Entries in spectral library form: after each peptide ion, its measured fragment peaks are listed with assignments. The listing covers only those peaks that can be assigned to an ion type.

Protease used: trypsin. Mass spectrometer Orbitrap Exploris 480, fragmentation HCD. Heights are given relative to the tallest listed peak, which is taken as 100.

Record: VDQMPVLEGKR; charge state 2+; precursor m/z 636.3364
#1 <101.071, 25> = Q immonium
#2 <175.119, 16> = y(1)
#3 <215.102, 8> = b(2)
#4 <343.161, 42> = b(3)
#5 <399.745, 9> = y(7)^2
#6 <602.363, 6> = y(5)
#7 <701.430, 46> = y(6)
#8 <798.482, 100> = y(7)
#9 <929.525, 16> = y(8)
Chance of being right: 0.90

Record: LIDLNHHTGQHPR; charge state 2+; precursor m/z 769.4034
#1 <175.119, 13> = y(1)
#2 <199.181, 12> = a(2)
#3 <272.172, 30> = y(2)
#4 <342.202, 19> = b(3)
#5 <485.242, 17> = y(8)^2
#6 <542.265, 13> = y(9)^2
#7 <594.309, 20> = y(5)
#8 <598.805, 35> = y(10)^2
#9 <656.318, 32> = y(11)^2
#10 <695.359, 39> = y(6)
#11 <706.385, 23> = b(6)
#12 <760.398, 44> = parent-H2O^2
#13 <760.891, 100> = parent-NH3^2
#14 <832.418, 57> = y(7)
#15 <843.444, 14> = b(7)
#16 <969.478, 24> = y(8)
#17 <1083.519, 15> = y(9)
Chance of being right: 0.99

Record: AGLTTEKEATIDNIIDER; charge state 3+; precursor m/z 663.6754
#1 <175.119, 36> = y(1)
#2 <200.139, 42> = int(NI-CO)
#3 <228.134, 20> = int(NI)
#4 <230.077, 12> = int(DN)
#5 <242.150, 17> = b(3)
#6 <304.161, 89> = y(2)
#7 <419.189, 36> = y(3)
#8 <532.273, 100> = y(4)
#9 <645.358, 24> = y(5)
#10 <759.399, 42> = y(6)
#11 <857.408, 22> = y(7)-NH3
#12 <865.438, 11> = y(15)-H2O^2
#13 <874.430, 89> = y(7)
#14 <901.467, 26> = b(9)
#15 <984.501, 25> = b(10)-H2O
#16 <987.508, 19> = y(8)
#17 <1002.509, 31> = b(10)
#18 <1088.561, 11> = y(9)
Chance of being right: 0.99